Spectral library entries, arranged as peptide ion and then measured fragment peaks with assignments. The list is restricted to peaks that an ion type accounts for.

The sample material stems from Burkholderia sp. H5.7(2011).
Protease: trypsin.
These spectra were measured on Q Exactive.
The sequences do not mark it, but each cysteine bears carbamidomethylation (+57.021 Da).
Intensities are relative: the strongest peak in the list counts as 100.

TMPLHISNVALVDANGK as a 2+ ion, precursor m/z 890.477
129.10 11% (y1-H2O), 183.15 15% (int(PL-CO))
204.13 42% (y2), 205.10 15% (a2)
211.14 11% (int(PL)), 223.16 11% (int(LH-CO))
233.10 41% (b2), 251.15 30% (int(LH))
301.15 13% (y3-NH3), 318.18 36% (y3)
348.20 39% (int(PLH)), 389.21 46% (y4)
461.28 16% (int(PLHI)), 504.24 58% (y5)
552.29 11% (a5), 562.27 10% (b5-H2O)
580.29 41% (b5), 603.30 32% (y6)
669.35 69% (y13++), 693.38 15% (b6)
716.38 15% (y7), 774.43 100% (y15++)
787.43 36% (y8), 886.49 12% (y9)
993.50 15% (b9), 1064.55 17% (b10)
1070.54 13% (y11-NH3), 1087.57 94% (y11)
1177.63 14% (b11), 1200.64 44% (y12)
1337.72 15% (y13)
ID confidence: confident